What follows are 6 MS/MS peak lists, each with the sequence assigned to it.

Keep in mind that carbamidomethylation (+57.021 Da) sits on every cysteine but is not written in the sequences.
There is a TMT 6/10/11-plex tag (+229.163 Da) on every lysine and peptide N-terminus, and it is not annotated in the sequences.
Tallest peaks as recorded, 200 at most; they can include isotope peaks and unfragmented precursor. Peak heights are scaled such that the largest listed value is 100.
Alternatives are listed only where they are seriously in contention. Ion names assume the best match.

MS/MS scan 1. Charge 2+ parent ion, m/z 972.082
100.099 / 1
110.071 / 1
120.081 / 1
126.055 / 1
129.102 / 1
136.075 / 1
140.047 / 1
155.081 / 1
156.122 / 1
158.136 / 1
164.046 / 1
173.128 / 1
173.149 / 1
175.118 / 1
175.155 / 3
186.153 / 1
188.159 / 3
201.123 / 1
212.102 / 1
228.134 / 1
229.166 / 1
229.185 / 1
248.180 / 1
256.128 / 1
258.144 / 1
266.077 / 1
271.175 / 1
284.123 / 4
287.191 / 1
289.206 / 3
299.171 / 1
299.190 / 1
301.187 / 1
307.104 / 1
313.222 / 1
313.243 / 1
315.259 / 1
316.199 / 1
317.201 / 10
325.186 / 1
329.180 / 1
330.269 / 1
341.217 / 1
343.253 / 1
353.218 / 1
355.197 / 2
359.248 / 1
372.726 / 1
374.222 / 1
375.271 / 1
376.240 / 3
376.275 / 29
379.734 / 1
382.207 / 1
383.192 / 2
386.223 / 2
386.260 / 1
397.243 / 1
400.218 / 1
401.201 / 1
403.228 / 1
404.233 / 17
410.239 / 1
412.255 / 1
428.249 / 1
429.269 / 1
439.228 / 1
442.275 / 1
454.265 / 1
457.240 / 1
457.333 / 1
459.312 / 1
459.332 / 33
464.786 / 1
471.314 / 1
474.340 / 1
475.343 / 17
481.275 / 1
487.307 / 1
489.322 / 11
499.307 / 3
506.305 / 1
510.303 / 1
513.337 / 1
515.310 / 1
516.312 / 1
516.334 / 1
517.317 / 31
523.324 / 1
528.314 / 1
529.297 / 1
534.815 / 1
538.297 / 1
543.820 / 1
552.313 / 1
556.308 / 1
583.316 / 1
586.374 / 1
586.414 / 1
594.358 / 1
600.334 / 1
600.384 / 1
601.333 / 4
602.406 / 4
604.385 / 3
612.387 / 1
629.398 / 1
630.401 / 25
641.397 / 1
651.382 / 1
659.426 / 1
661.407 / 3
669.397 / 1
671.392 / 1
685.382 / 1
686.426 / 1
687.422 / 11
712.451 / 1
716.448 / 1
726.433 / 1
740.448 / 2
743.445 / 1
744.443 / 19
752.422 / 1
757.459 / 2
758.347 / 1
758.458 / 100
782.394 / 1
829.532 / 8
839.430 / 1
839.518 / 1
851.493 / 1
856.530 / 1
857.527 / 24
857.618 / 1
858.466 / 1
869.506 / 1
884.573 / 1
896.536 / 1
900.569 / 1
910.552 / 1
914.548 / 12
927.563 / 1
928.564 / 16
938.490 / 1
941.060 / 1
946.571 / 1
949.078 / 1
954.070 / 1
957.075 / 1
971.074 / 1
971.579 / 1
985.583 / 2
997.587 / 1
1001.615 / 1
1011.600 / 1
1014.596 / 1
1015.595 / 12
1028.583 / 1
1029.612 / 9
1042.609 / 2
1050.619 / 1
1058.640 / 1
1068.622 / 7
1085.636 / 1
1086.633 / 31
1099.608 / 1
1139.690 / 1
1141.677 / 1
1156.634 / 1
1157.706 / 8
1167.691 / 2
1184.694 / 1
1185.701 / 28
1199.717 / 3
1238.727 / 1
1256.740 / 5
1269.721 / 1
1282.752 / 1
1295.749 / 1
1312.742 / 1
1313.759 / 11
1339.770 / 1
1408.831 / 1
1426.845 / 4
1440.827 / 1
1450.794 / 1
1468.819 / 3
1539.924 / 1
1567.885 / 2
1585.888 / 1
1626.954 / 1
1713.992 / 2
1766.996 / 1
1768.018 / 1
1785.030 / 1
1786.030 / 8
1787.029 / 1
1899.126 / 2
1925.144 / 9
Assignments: y1 (376.275), y2 (475.343), y3 (604.385), y4 (661.407), y5 (758.458), y7 (914.548), y8 (1015.595), y9++ (543.820), y10 (1199.717), y11 (1256.740), y12 (1313.759), y13 (1426.845), y14 (1539.924), y15 (1626.954), b1 (317.201), b2 (404.233), b3 (517.317), b4 (630.401), b5 (687.422), b6 (744.443), b7 (857.527), b8 (928.564), b9 (1029.612), b10 (1086.633), b11 (1185.701), b12 (1282.752), b13 (1339.770), b14 (1468.819), b15 (1567.885), y1-NH3 (359.248), y2-H2O (457.333), y3-H2O (586.374), y5-H2O (740.448), y7-H2O (896.536), y8-H2O (997.587), y9-H2O++ (534.815), y11-H2O (1238.727), y12-H2O (1295.749), y13-H2O (1408.831), b2-H2O (386.223), b3-H2O (499.307), b4-H2O (612.387), b6-H2O (726.433), b7-H2O (839.518), b8-H2O (910.552), b9-H2O (1011.600), b10-H2O (1068.622), b11-H2O (1167.691), b14-H2O (1450.794), a1 (289.206), a2 (376.240), a3 (489.322), a4 (602.406), a5 (659.426), a6 (716.448), a7 (829.532), a8 (900.569), a9 (1001.615), a10 (1058.640), a11 (1157.706), a14 (1440.827), int. PG (155.081), int. SL-CO (173.128), int. SL (201.123), int. LGG (228.134), int. TGV (258.144), int. PGE (284.123), int. GGLA (299.171), int. ATGV (329.180), int. LLGG (341.217), int. TGVP (355.197), int. VPGE (383.192)
Peptide: SSLLGGLATGVPGEVK
Certainty: very strong, 99%
Theoretical neutral mass: 1942.1505 Da
Protein: Gamma-glutamyltransferase (NEMVEDRAFT_v1g112072, A7SBB1)
Species: Nematostella vectensis

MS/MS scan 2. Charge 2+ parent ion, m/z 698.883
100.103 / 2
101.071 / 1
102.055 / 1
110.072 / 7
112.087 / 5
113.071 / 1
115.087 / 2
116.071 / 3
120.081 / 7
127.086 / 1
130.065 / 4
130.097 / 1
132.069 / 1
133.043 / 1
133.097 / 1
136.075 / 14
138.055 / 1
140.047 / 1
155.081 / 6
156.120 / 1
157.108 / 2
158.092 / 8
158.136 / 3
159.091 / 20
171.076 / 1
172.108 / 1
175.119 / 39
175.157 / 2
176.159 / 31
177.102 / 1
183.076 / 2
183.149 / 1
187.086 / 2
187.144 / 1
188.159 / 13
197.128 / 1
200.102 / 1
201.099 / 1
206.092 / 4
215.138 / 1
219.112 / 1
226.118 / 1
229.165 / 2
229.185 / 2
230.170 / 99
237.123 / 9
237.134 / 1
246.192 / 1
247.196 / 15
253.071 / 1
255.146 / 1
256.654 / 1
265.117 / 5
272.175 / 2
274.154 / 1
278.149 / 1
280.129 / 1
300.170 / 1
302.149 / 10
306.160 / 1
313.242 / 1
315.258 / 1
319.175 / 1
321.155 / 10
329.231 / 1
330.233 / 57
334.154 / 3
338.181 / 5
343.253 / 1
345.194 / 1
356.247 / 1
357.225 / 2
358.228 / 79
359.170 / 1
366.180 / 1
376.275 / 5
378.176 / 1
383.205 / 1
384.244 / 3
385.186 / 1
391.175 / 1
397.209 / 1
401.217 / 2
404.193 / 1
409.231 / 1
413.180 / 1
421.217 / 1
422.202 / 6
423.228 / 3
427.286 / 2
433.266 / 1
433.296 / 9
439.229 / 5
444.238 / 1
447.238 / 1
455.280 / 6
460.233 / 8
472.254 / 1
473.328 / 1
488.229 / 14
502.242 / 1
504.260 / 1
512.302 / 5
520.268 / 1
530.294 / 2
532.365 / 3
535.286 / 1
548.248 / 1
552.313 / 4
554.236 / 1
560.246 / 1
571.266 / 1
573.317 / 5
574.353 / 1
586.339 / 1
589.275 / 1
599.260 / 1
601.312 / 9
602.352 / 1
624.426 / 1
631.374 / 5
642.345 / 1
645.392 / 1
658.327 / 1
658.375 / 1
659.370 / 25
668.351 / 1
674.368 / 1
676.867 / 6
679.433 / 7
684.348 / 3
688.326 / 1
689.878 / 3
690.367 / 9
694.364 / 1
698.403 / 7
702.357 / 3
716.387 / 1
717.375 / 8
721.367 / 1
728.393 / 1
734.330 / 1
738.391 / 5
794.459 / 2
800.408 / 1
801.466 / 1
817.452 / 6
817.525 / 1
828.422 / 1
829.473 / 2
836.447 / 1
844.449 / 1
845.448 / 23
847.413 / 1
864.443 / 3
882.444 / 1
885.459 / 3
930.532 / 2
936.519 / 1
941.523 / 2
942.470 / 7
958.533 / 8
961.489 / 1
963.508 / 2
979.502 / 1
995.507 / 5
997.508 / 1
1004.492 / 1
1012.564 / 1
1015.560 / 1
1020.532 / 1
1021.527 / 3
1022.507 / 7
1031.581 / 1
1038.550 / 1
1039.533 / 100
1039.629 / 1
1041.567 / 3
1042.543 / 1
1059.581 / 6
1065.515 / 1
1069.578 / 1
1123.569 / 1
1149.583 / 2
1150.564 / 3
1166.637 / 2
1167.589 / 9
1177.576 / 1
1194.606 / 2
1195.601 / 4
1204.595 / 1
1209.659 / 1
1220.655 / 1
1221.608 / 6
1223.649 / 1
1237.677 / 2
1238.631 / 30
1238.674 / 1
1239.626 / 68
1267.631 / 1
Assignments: y1 (175.119), y2 (338.181), y3 (439.229), y4 (552.313), y5 (738.391), y6 (885.459), y8 (1039.533), y8++ (520.268), b1 (358.228), b2 (455.280), b3 (512.302), b4 (659.370), b5 (845.448), b6 (958.533), b7 (1059.581), y1-H2O (157.108), y1-NH3 (158.092), y2-NH3 (321.155), y3-H2O (421.217), y3-NH3 (422.202), y4-NH3 (535.286), y5-NH3 (721.367), y8-H2O (1021.527), y8-NH3 (1022.507), b4-NH3 (642.345), b5-NH3 (828.422), b7-H2O (1041.567), a1 (330.233), a2 (427.286), a4 (631.374), a5 (817.452), a6 (930.532), a7 (1031.581), precursor-H2O++ (689.878), precursor-NH3++ (690.367), int. PG-CO (127.086), int. PG (155.081), int. IT-CO (187.144), int. IT-H2O (197.128), int. IT (215.138), int. TY-CO (237.123), int. TY (265.117), int. WI-CO (272.175), int. WI (300.170), int. PGF (302.149), int. FW-CO (306.160), int. FW (334.154), int. WIT-H2O (383.205), int. GFW (391.175), int. WIT (401.217), int. FWI (447.238), int. PGFW (488.229), int. GFWI (504.260), int. PGFWI (601.312), int. PGFWIT (702.357), immonium Q (101.071), immonium R-NH3 (112.087), immonium F (120.081), immonium Y (136.075), immonium W (159.091), intact tag (230.170)
Peptide: QPGFWITYR
Certainty: very strong, 99%
Theoretical neutral mass: 1395.7502 Da
Protein: ZP domain-containing protein (NEMVEDRAFT_v1g212811, A7SIJ8)
Species: Nematostella vectensis

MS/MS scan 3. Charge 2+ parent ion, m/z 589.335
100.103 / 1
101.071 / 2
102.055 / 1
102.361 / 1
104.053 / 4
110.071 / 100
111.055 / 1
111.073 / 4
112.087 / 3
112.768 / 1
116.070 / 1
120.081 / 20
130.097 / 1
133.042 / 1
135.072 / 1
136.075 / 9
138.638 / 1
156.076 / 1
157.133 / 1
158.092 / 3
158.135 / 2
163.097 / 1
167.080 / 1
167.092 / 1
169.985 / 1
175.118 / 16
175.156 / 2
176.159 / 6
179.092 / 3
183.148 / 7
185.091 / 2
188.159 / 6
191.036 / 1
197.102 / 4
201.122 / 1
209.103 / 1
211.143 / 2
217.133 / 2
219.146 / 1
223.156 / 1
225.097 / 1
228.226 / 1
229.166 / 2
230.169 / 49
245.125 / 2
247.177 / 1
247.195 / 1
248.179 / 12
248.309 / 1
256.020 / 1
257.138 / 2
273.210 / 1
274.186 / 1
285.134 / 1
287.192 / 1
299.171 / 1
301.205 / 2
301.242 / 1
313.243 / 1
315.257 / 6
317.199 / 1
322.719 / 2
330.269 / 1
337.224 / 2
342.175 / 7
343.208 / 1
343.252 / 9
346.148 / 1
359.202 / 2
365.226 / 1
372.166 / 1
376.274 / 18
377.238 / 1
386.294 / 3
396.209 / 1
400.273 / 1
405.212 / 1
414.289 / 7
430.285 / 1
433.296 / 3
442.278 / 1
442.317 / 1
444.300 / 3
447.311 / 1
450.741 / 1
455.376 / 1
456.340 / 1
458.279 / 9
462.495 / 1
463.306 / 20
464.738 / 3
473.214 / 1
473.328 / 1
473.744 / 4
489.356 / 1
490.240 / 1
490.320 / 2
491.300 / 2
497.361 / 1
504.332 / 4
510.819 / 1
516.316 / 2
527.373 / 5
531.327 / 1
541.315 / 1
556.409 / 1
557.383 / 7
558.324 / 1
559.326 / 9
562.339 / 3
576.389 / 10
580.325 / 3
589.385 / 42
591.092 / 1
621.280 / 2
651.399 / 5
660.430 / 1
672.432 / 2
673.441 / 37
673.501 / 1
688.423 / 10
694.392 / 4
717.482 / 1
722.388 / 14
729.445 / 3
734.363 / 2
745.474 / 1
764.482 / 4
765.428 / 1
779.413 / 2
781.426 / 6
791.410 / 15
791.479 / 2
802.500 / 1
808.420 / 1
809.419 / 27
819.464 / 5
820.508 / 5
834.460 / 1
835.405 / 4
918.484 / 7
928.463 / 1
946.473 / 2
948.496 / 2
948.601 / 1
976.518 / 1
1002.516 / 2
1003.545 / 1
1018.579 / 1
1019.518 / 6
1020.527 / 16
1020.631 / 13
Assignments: y1 (175.118), y3 (359.202), y4 (490.240), y5 (621.280), y6 (734.363), y7 (835.405), b1 (343.252), b2 (444.300), b3 (557.383), b4 (688.423), b5 (819.464), b7 (1003.545), y1-NH3 (158.092), y2-NH3 (245.125), y3-NH3 (342.175), y4-NH3 (473.214), a1 (315.257), a4 (660.430), precursor-H2O++ (580.325), immonium M (104.053), immonium R-NH3 (112.087), intact tag (230.169)
Peptide: LTIMMPSR
Certainty: strong, 90%
Theoretical neutral mass: 1176.6562 Da
Protein: K Homology domain-containing protein (NEMVEDRAFT_v1g206778, A7S4Q8)
Species: Nematostella vectensis

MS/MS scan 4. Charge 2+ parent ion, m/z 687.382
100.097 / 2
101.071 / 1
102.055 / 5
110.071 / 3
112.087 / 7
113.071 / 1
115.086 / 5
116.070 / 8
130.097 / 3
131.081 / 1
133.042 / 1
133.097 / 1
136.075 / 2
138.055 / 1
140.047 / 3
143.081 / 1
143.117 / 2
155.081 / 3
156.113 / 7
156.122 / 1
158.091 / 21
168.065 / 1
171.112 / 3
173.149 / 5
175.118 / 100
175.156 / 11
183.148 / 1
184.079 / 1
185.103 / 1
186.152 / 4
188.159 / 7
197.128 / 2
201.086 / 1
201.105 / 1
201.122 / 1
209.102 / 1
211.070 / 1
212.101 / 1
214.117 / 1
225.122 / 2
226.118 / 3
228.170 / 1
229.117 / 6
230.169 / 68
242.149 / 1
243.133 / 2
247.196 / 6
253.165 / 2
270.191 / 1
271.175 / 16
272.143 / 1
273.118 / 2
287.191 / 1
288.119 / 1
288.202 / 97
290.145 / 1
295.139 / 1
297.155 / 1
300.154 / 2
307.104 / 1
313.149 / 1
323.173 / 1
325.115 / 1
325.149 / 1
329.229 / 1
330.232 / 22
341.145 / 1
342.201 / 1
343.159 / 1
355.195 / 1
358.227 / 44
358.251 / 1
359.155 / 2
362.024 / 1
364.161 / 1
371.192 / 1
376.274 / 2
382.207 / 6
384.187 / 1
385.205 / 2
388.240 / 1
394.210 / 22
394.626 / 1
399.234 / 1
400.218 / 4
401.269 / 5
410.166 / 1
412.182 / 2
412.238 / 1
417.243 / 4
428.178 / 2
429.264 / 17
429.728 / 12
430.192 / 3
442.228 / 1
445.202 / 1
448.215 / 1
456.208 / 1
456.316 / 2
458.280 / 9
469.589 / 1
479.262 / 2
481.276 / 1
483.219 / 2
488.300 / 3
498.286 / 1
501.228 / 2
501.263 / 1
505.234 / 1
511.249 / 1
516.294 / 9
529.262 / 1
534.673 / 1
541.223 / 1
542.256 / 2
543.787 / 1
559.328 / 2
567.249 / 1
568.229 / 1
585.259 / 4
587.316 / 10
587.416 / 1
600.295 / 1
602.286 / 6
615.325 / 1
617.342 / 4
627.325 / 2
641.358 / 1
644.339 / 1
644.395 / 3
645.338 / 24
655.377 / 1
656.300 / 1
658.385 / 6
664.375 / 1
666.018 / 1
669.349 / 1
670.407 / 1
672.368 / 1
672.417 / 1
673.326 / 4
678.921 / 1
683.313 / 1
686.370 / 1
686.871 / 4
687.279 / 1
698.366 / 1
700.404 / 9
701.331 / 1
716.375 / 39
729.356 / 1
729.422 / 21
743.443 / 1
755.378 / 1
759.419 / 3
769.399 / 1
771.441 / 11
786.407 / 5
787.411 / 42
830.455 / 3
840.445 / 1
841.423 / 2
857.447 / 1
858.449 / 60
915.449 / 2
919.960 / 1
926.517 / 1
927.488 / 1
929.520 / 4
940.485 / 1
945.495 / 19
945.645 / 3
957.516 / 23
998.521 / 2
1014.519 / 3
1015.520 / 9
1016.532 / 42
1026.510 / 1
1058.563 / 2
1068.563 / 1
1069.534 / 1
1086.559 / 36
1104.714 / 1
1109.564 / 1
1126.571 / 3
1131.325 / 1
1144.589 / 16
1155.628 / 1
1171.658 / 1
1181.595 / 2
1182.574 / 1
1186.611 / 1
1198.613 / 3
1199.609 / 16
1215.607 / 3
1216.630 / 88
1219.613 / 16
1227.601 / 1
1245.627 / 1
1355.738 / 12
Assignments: y1 (175.118), y2 (288.202), y3 (417.243), y6 (658.385), y7 (729.422), y9 (945.495), y10 (1016.532), b1 (358.227), b2 (429.264), b3 (516.294), b4 (645.338), b5 (716.375), b6 (787.411), b7 (858.449), b8 (957.516), b9 (1086.559), y1-NH3 (158.091), y2-H2O (270.191), y2-NH3 (271.175), y3-H2O (399.234), y3-NH3 (400.218), y6-NH3 (641.358), y9-H2O (927.488), y10-H2O (998.521), b2-NH3 (412.238), b3-H2O (498.286), b4-H2O (627.325), b5-H2O (698.366), b6-H2O (769.399), b7-H2O (840.445), b7-NH3 (841.423), b8-NH3 (940.485), b9-NH3 (1069.534), a1 (330.232), a2 (401.269), a3 (488.300), a4 (617.342), a6 (759.419), a7 (830.455), a8 (929.520), a9 (1058.563), int. AA-CO (115.086), int. AA (143.081), int. AV-CO (143.117), int. AV (171.112), int. EA (201.086), int. VE-CO (201.122), int. AAA (214.117), int. EL-H2O (225.122), int. VE (229.117), int. AAV (242.149), int. EL (243.133), int. ASE (288.119), int. AVE (300.154), int. VEL (342.201), int. EAAA (343.159), int. ASEA (359.155), int. AAVE (371.192), immonium Q (101.071), immonium E (102.055), immonium R-NH3 (112.087), intact tag (230.169)
Peptide: QASEAAAVELR
Certainty: very strong, 99%
Theoretical neutral mass: 1372.7513 Da
Protein: Uncharacterized protein (NEMVEDRAFT_v1g238806, A7RJU4)
Species: Nematostella vectensis

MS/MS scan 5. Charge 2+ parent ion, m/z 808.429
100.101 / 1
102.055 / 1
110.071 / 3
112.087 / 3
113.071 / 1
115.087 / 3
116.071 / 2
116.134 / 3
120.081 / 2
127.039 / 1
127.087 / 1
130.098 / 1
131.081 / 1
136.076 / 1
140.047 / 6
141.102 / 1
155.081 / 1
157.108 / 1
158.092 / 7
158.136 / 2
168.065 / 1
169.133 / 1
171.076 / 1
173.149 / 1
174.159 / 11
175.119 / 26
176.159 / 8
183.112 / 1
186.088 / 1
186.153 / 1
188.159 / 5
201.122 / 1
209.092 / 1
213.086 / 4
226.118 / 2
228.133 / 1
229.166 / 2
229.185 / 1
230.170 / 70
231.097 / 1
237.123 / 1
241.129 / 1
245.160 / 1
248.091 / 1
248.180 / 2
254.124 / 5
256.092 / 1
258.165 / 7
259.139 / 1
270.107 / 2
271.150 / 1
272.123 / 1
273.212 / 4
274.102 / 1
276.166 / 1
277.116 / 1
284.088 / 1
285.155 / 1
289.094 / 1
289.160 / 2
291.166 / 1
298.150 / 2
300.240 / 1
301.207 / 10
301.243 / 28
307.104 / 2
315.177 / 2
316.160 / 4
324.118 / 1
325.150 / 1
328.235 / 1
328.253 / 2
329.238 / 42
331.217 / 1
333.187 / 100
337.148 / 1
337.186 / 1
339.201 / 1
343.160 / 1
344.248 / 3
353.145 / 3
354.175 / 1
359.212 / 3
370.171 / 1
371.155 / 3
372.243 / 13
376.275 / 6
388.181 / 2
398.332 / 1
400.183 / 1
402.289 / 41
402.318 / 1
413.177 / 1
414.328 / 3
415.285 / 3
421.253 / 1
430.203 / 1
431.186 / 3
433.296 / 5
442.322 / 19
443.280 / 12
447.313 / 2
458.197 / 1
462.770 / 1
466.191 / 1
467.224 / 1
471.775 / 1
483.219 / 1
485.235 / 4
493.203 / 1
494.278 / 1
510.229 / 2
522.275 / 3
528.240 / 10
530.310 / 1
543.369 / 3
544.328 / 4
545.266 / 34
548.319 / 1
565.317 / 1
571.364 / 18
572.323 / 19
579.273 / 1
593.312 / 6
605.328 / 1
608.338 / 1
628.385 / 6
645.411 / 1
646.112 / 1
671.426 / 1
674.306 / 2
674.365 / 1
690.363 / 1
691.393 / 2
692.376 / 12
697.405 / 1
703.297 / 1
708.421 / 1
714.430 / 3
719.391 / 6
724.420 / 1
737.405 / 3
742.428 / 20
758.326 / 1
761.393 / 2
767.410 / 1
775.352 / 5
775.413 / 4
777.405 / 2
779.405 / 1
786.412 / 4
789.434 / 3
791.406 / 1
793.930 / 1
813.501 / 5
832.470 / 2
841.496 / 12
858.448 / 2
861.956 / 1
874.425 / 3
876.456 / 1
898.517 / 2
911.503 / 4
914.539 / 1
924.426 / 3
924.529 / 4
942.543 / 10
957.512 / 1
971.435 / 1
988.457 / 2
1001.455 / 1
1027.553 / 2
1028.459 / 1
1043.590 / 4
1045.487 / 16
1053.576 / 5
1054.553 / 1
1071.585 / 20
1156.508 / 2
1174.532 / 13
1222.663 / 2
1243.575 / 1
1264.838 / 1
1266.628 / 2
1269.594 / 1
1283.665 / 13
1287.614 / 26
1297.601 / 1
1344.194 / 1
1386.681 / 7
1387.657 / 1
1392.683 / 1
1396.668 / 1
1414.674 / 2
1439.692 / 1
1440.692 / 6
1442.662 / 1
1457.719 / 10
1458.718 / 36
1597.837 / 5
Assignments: y1 (175.119), y2 (276.166), y3 (333.187), y5 (545.266), y6 (674.306), y7 (775.352), y7++ (388.181), y8 (874.425), y9 (988.457), y10 (1045.487), y11 (1174.532), y12 (1287.614), b1 (329.238), b2 (442.322), b3 (571.364), b4 (628.385), b5 (742.428), b6 (841.496), b7 (942.543), b8 (1071.585), b10 (1283.665), y1-H2O (157.108), y1-NH3 (158.092), y2-NH3 (259.139), y3-H2O (315.177), y3-NH3 (316.160), y4-H2O (430.203), y4-NH3 (431.186), y5-NH3 (528.240), y7-NH3 (758.326), y9-NH3 (971.435), y10-NH3 (1028.459), y12-H2O (1269.594), b5-H2O (724.420), b7-H2O (924.529), b8-H2O (1053.576), b8-NH3 (1054.553), b10-NH3 (1266.628), a1 (301.243), a2 (414.328), a3 (543.369), a5 (714.430), a6 (813.501), a8 (1043.590), int. VT-H2O (183.112), int. VT (201.122), int. PD (213.086), int. TE (231.097), int. DGT-H2O (256.092), int. PDG (270.107), int. DGT (274.102), int. PDGT (371.155), int. EGNV (400.183), immonium E (102.055), immonium R-NH3 (112.087), intact tag (230.170)
Peptide: VIEGNVTEPDGTR
Certainty: very strong, 99%
Theoretical neutral mass: 1614.8416 Da
Protein: receptor protein-tyrosine kinase (NEMVEDRAFT_v1g1620, A7SZN9)
Species: Nematostella vectensis

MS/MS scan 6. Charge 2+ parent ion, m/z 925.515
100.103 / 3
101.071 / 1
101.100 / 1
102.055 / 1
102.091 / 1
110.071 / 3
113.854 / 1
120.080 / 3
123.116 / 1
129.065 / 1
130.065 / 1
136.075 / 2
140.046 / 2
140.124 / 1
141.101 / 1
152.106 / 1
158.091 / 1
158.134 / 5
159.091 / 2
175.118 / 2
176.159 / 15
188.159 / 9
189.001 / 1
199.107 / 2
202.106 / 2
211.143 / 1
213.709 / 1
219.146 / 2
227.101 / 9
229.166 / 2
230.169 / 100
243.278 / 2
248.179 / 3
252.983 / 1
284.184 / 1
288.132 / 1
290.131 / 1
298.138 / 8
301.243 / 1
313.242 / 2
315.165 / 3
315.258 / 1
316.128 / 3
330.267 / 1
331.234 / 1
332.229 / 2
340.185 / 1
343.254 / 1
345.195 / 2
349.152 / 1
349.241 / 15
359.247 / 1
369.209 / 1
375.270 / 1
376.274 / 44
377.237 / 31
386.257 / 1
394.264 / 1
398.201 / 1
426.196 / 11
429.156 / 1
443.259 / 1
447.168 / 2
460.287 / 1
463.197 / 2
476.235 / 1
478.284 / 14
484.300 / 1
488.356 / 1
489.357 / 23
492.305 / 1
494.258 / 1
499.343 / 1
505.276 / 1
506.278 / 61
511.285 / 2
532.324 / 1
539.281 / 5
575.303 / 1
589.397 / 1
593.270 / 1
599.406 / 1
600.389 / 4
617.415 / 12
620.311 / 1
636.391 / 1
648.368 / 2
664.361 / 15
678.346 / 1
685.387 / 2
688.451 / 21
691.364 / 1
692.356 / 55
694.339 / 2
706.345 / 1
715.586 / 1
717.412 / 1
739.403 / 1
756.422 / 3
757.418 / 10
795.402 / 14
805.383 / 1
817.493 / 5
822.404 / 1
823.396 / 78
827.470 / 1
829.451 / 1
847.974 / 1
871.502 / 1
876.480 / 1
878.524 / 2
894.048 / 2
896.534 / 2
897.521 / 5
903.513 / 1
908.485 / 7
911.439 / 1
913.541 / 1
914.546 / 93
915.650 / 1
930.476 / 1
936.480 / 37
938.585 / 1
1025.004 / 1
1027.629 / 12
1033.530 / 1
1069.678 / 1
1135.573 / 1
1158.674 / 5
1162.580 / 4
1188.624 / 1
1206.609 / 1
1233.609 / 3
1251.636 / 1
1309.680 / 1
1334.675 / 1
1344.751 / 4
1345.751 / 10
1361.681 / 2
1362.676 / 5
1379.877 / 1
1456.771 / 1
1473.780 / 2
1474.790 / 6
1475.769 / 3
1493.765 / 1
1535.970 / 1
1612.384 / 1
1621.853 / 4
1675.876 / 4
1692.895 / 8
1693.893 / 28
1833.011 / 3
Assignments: y1 (376.274), y2 (489.357), y3 (617.415), y4 (688.451), y5 (817.493), y6 (914.546), y7 (1027.629), y8 (1158.674), y9 (1344.751), y10 (1473.780), b1 (377.237), b2 (506.278), b3 (692.356), b4 (823.396), b5 (936.480), b6 (1033.530), b7 (1162.580), b8 (1233.609), b9 (1361.681), y1-NH3 (359.247), y3-H2O (599.406), y3-NH3 (600.389), y6-H2O (896.534), y6-NH3 (897.521), y10-NH3 (1456.771), b4-H2O (805.383), a1 (349.241), a2 (478.284), a3 (664.361), a4 (795.402), a5 (908.485), int. PE-CO (199.107), int. IP (211.143), int. PE (227.101), int. EW-CO (288.132), int. PEA (298.138), int. EW (316.128), int. IPE (340.185), int. PEAQ (426.196), int. EWM-H2O (429.156), int. EWM (447.168), int. PEAQL (539.281), immonium Q (101.071), immonium E (102.055), immonium F (120.080), immonium W (159.091), intact tag (230.169)
Peptide: FEWMIPEAQLK
Certainty: very strong, 99%
Theoretical neutral mass: 1849.0214 Da
Protein: Uncharacterized protein (NEMVEDRAFT_v1g247335, A7STM9)
Species: Nematostella vectensis

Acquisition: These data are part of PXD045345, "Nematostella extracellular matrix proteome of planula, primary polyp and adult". Organism of origin: Nematostella vectensis. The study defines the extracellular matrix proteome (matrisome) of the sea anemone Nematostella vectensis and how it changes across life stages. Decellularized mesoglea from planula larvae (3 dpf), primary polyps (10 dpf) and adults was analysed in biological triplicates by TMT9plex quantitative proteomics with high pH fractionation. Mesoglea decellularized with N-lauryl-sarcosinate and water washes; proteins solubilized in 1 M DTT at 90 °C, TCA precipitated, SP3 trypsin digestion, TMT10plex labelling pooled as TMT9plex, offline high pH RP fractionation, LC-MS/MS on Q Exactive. The proteins underwent trypsin digestion. What were the spectra measured on? Q Exactive.